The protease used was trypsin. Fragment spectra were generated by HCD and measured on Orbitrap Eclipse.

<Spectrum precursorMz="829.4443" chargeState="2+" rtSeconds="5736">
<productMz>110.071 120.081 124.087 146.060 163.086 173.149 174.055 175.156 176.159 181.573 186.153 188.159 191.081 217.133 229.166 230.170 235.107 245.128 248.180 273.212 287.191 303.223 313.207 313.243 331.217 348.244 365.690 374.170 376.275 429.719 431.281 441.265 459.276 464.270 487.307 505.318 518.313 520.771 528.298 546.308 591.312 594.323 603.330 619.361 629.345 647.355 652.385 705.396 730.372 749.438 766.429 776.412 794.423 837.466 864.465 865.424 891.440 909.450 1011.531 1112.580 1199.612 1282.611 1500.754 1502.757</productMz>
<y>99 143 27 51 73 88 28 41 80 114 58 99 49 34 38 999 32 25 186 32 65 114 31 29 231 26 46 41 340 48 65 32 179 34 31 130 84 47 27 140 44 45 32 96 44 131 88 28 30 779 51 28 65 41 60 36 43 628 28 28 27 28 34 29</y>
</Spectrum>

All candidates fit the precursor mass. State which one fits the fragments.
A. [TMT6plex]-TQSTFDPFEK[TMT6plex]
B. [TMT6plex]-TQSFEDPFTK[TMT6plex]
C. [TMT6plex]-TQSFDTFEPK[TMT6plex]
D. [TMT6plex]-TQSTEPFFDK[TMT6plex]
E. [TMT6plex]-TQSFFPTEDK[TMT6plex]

A, [TMT6plex]-TQSTFDPFEK[TMT6plex]. Count the b and y ions that match: 15 for A, 7 for B, 9 for C, 10 for D and 7 for E.

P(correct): 99%
Labelled peaks:
m/z 120.081: immonium F
m/z 217.133: internal PF-CO
m/z 230.170: whole tag
m/z 245.128: internal PF
m/z 303.223: a1
m/z 331.217: b1
m/z 374.170: internal PFE
m/z 376.275: y1
m/z 431.281: a2
m/z 441.265: b2-H2O
m/z 459.276: b2
m/z 487.307: y2-H2O
m/z 505.318: y2
m/z 518.313: a3
m/z 528.298: b3-H2O
m/z 546.308: b3
m/z 619.361: a4
m/z 629.345: b4-H2O
m/z 647.355: b4
m/z 652.385: y3
m/z 749.438: y4
m/z 766.429: a5
m/z 776.412: b5-H2O
m/z 794.423: b5
m/z 864.465: y5
m/z 891.440: b6-H2O
m/z 909.450: b6
m/z 1011.531: y6
m/z 1112.580: y7
m/z 1199.612: y8
m/z 1282.611: b9